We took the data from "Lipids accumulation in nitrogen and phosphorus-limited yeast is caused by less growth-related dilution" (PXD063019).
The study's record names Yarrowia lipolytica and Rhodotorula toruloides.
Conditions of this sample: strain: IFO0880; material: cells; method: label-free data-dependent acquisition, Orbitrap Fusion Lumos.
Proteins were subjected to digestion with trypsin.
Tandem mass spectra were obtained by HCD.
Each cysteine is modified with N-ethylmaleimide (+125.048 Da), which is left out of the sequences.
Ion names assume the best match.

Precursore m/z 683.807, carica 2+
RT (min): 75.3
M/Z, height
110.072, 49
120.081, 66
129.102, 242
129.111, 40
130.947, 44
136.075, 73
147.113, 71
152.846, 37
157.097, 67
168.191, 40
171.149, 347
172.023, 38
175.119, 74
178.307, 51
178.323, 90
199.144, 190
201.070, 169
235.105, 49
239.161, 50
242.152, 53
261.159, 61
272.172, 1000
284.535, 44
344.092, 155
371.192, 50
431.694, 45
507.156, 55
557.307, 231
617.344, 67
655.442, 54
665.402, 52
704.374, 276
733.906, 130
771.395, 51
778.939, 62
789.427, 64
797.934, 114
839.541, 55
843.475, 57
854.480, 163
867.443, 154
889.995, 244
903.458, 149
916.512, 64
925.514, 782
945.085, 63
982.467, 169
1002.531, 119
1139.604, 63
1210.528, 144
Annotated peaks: 120.081 is imm. F, 129.102 is a2, 136.075 is imm. Y, 157.097 is b2, 175.119 is y1, 272.172 is y2, 507.156 is internal-CDY, 557.307 is y5, 704.374 is y6, 867.443 is y7, 982.467 is y8, 1210.528 is y9
Call: GVCDYFGIDPR
Chance of being right: 0.99
Competing matches: -
Theoretical neutral mass: 1365.6023 Da
Explained intensity: 39%
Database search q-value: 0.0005